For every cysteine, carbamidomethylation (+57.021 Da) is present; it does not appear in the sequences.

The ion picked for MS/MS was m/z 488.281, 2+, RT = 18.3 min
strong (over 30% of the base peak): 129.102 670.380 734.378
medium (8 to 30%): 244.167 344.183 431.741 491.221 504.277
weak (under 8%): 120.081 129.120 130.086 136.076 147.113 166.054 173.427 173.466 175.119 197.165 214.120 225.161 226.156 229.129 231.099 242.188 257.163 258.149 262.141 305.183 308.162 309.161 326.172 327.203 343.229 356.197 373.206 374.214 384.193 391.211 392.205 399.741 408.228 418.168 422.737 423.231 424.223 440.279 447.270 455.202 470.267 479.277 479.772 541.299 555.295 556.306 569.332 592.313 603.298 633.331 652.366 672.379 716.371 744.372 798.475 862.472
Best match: IKTELM[+15.9949]PK - 0.99
Molecular formula: C43H78N10O13S
Intensity explained: 74%
Source protein: glycerophosphodiester phosphodiesterase (glpQ, D5REY0)
Observed mass: 974.547 Da
Ion assignments:
- 147.113: y1
- 244.167: y2
- 633.331: y5
- 734.378: y6
- 862.472: y7
- 431.741: y7 2+
- 242.188: b2
- 129.102: y1-H2O
- 130.086: y1-NH3
- 226.156: y2-H2O
- 327.203: y3-CH4SO
- 569.332: y5-CH4SO
- 308.162: y5-H2O 2+
- 670.380: y6-CH4SO
- 716.371: y6-H2O
- 798.475: y7-CH4SO
- 399.741: y7-CH4SO 2+
- 422.737: y7-H2O 2+
- 423.231: y7-NH3 2+
- 225.161: b2-NH3
- 479.277: p-H2O 2+
- 479.772: p-NH3 2+
- 326.172: TEL-H2O internal
- 344.183: TEL internal
- 491.221: TELM[+15.9949] internal

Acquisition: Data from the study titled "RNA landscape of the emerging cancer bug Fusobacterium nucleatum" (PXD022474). Biological source: Fusobacterium nucleatum subsp. nucleatum ATCC 23726. Recorded for this sample: strain: ATCC 23726. The protease used was trypsin. Acquired on Orbitrap Fusion with HCD.